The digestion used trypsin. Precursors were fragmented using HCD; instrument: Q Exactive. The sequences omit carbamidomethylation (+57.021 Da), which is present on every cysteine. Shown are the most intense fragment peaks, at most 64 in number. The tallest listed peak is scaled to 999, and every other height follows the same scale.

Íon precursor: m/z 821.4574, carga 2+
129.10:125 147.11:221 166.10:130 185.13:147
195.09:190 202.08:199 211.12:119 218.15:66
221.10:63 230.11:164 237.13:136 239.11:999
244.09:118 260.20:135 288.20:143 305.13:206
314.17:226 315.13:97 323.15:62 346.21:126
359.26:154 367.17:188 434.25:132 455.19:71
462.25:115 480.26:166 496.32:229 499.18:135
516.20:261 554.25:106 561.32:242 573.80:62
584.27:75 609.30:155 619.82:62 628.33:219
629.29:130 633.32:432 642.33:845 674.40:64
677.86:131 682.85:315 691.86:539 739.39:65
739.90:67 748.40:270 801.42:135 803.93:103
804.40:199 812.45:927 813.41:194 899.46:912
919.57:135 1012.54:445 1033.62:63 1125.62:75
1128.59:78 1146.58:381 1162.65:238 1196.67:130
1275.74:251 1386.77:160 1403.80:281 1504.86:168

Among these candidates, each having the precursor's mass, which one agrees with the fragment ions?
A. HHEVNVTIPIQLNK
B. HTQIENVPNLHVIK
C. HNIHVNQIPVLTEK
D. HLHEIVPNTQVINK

Answer: B
Number of matched b and y ions: 3 for A, 19 for B, 3 for C and 3 for D.

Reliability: 0.99
Ion assignments:
147.11  y(1)
260.20  y(2)
359.26  y(3)
496.32  y(4)
919.57  y(8)
1033.62  y(9)
1162.65  y(10)
1275.74  y(11)
1403.80  y(12)
1504.86  y(13)
239.11  b(2)
367.17  b(3)
480.26  b(4)
609.30  b(5)
1146.58  b(10)
573.80  b(10)++
642.33  b(11)++
691.86  b(12)++
748.40  b(13)++
129.10  y(1)-H2O
1386.77  y(12)-NH3
221.10  b(2)-H2O
462.25  b(4)-H2O
804.40  b(7)-H2O
1128.59  b(10)-H2O
633.32  b(11)-H2O++
682.85  b(12)-H2O++
739.39  b(13)-H2O++
739.90  b(13)-NH3++
211.12  a(2)
812.45  precursor-H2O++
230.11  TQ internal
237.13  HV internal
244.09  EN internal
561.32  PNLHV internal
674.40  PNLHVI internal